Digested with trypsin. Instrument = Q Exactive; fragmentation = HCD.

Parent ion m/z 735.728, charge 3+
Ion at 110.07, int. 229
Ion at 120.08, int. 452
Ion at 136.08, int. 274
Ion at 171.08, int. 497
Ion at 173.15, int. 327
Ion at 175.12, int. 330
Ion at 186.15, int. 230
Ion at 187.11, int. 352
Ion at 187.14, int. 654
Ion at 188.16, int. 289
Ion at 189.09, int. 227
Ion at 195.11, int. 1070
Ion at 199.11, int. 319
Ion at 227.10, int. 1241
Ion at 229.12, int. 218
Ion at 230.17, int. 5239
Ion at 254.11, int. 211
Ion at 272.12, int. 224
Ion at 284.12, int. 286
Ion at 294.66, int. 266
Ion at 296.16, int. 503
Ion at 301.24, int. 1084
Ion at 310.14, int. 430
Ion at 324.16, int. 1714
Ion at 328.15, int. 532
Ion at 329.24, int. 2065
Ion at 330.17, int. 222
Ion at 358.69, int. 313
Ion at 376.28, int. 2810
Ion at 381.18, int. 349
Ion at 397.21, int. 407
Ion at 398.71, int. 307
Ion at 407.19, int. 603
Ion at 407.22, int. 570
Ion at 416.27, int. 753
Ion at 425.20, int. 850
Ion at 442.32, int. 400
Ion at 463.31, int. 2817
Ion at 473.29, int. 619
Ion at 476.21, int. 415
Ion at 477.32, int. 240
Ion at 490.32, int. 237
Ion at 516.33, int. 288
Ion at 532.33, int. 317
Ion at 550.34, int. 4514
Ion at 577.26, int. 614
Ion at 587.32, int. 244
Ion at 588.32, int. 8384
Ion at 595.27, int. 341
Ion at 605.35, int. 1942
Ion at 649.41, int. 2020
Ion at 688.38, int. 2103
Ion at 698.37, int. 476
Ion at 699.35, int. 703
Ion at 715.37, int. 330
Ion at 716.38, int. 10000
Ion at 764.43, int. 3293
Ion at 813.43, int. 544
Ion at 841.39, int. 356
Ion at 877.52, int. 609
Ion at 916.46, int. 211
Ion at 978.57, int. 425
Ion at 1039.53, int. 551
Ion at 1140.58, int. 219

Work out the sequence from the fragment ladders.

The neutral mass of the precursor (m/z 735.728, 3+) is 2204.162 Da.

y-ion ladder, read starting at the C-terminus, from H2O plus a proton (19.018):
y1 376.28: +357.26 = K(+229.16)
y2 463.31: +87.03 = S
y3 550.34: +87.03 = S
y4 649.41: +99.07 = V
y5 764.43: +115.02 = D
y6 877.52: +113.09 = L/I
y7 978.57: +101.05 = T
MH+ - last y ion: 1226.60 = a gap of unknown composition

Beginning at a proton (1.007), read the b ions from the N-terminus:
b1 329.24: +328.23 = V with the terminal +229.16
b2 416.27: +87.03 = S
b3 473.29: +57.02 = G
b4 588.32: +115.03 = D
b5 716.38: +128.06 = Q
b6 813.43: +97.05 = P
b8 1039.53: +226.10 = a gap that fits E + P (order open)
b9 1140.58: +101.05 = T

Given the precursor mass, the b ion at 1140.58 and the y ion at 978.57 break bonds that are 87.03 apart: S

These singly charged ions give only part of the sequence: (+229.16)-VSGDQP[gap 226.10]TSTLDVSSK(+229.16). L stands for leucine or isoleucine, which have the same mass.

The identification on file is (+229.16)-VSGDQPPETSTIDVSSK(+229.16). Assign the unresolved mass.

PE accounts for the 226.10 gap (calc. 226.095).
Total: 2204.158 Da calculated, 2204.162 Da from the precursor.

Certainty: 0.99
Ion assignments: 716.38 is b5, 588.32 is b4, 230.17 is intact tag, 550.34 is y3, 764.43 is y5, 463.31 is y2, 376.28 is y1, 688.38 is a5, 329.24 is b1, 649.41 is y4, 324.16 is int(PPE), 227.10 is int(PE), 301.24 is a1, 195.11 is int(PP), 425.20 is int(PPET), 416.27 is b2, 699.35 is b5-NH3, 473.29 is b3, 877.52 is y6, 1039.53 is b8, 813.43 is b6, 328.15 is int(PET), 171.08 is int(TS-H2O), 698.37 is b5-H2O, 310.14 is int(PET-H2O), 978.57 is y7, 187.11 is int(VS), 199.11 is int(PE-CO), 532.33 is y3-H2O, 189.09 is int(TS), 330.17 is int(TID), 1140.58 is b9, 229.12 is int(ID)